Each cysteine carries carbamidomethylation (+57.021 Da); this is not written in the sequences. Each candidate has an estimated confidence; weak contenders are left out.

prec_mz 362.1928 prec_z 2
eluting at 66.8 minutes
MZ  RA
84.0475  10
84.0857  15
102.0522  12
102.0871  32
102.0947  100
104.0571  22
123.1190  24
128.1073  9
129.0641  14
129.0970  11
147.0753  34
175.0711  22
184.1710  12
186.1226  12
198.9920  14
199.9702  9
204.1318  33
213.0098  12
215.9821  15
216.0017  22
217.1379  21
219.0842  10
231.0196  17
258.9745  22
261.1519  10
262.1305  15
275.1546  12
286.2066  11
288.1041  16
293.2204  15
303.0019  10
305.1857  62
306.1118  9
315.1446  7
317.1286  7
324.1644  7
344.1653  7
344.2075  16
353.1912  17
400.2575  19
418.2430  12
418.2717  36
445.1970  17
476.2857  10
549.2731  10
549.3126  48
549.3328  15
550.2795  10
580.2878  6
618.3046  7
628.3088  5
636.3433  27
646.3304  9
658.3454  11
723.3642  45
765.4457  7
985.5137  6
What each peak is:
| m/z | ion |
|---|---|
| 204.1318 | y2 |
| 305.1857 | y3 |
| 418.2717 | y4 |
| 549.3126 | y5 |
| 275.1546 | y5++ |
| 636.3433 | y6 |
| 175.0711 | b2 |
| 306.1118 | b3 |
| 186.1226 | y2-H2O |
| 400.2575 | y4-H2O |
| 618.3046 | y6-H2O |
| 288.1041 | b3-H2O |
| 147.0753 | a2 |
| 353.1912 | precursor-H2O++ |
| 723.3642 | precursor |
Sequences that fit:
#1 SSMLTGK 99%
Modified residues: none
Elemental formula: C29H54N8O11S
Monoisotopic mass: 722.3633 Da
Matched intensity: 39%
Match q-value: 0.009
Order not fixed by the main ion series: G6-K7

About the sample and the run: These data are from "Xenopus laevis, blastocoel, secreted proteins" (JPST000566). The sample was sourced from Xenopus laevis. The protease used was trypsin.